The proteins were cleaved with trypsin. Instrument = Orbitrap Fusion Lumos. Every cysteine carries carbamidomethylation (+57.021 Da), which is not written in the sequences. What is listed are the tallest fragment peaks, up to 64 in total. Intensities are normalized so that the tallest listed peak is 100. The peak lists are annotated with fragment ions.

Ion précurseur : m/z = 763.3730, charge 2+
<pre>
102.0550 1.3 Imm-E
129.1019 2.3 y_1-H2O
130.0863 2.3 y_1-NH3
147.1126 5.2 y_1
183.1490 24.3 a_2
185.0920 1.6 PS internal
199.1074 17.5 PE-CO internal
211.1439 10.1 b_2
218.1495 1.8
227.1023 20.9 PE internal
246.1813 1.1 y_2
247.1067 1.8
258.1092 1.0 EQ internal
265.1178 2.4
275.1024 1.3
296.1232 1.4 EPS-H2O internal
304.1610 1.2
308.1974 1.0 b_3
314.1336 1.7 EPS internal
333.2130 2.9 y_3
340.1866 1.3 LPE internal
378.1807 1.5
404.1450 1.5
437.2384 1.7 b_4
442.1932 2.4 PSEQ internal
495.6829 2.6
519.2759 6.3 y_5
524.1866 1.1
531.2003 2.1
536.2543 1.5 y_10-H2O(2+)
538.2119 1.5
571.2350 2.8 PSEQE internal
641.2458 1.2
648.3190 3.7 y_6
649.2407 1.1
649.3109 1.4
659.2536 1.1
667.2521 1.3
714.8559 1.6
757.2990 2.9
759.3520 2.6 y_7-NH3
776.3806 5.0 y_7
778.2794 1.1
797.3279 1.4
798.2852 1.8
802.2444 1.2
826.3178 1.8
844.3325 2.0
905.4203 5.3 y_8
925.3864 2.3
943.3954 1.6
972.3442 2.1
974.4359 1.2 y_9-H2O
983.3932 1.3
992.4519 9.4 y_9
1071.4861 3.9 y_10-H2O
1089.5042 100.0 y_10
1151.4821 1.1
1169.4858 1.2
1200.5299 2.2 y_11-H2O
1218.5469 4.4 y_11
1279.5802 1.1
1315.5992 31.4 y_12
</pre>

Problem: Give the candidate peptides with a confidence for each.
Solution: PLPEPSEQEGESVK (firm)

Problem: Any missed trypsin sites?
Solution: Missed sites: 0.

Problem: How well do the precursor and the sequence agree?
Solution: The m/z calculates to 763.3727, so the error is +0.4 ppm.

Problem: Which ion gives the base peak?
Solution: Assignment for m/z 1089.5042: y_10, i.e. the last 10 residues (PSEQEGESVK), charge 1+.